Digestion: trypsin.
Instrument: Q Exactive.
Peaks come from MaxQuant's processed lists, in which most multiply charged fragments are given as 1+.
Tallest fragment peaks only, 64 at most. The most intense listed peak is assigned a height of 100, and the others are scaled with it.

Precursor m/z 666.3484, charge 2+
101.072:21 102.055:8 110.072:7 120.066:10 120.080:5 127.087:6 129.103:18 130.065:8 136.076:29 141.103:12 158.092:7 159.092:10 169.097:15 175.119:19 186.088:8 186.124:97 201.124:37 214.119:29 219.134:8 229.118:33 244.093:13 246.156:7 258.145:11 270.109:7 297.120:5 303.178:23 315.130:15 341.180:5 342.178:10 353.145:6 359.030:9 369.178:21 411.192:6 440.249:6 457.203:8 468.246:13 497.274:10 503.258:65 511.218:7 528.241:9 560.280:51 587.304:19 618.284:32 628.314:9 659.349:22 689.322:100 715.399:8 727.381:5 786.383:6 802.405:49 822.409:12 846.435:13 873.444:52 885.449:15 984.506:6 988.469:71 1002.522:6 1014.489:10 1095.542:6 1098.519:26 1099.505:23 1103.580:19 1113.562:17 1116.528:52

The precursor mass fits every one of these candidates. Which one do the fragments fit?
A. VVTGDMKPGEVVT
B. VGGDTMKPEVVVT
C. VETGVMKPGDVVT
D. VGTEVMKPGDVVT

Answer: C
Matched b and y ions: 5 for A, 7 for B, 10 for C and 8 for D.

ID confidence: 0.99
Labelled peaks:
102.055 y1-H2O
120.066 y1
201.124 a2
219.134 y2
229.118 b2
369.178 b4-H2O
468.246 b5-H2O
587.304 y6
715.399 y7
727.381 b7-H2O
846.435 y8
984.506 y10-H2O
1002.522 y10
1014.489 b10
1095.542 b11-H2O
1103.580 y11
1113.562 b11